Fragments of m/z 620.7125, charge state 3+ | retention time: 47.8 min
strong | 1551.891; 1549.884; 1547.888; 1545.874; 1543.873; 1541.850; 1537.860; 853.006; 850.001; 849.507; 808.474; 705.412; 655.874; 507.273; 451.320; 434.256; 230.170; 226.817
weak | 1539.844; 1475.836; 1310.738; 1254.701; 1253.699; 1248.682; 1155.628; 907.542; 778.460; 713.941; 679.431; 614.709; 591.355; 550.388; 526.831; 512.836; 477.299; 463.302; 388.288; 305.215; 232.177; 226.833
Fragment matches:
451.320 → y1
550.388 → y2
679.431 → y3
808.474 → y4
907.542 → y5
713.941 → y7 2+
434.256 → b1
477.299 → b3 2+
526.831 → b4 2+
591.355 → b5 2+
1310.738 → b6
655.874 → b6 2+
705.412 → b7 2+
614.709 → parent-H2O 3+
305.215 → tag ion
Candidate: [+304.2071]-ESK[+304.2071]VEEVK[+304.2071]
Reliability: 99%
Modifications: a TMTpro tag on the N-terminus, a TMTpro tag on K3 and a TMTpro tag on K8 | Chemical formula: C64[13C]21H145N13[15N]6O25 | Theoretical neutral mass: 1859.1186 Da | Backbone bonds with an ion: 6 of 7 | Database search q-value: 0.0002 | Source protein: Uncharacterized protein (Bd2456, Q6MKE2) | Protein positions: 296-303 | Species: Bdellovibrio bacteriovorus | Neutral mass: 1859.116 Da | Order not shown by the fragments: S2-K3

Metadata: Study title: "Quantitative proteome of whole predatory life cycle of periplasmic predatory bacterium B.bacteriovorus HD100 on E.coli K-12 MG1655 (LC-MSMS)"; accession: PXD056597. The sample was sourced from Bdellovibrio bacteriovorus HD100. The sample: strain: HD100 and K-12 MG1655; material: cell pellet; genotype: wild type; medium: Ca/HEPES buffer. The proteins had been digested by trypsin. Acquired on Orbitrap Fusion Lumos.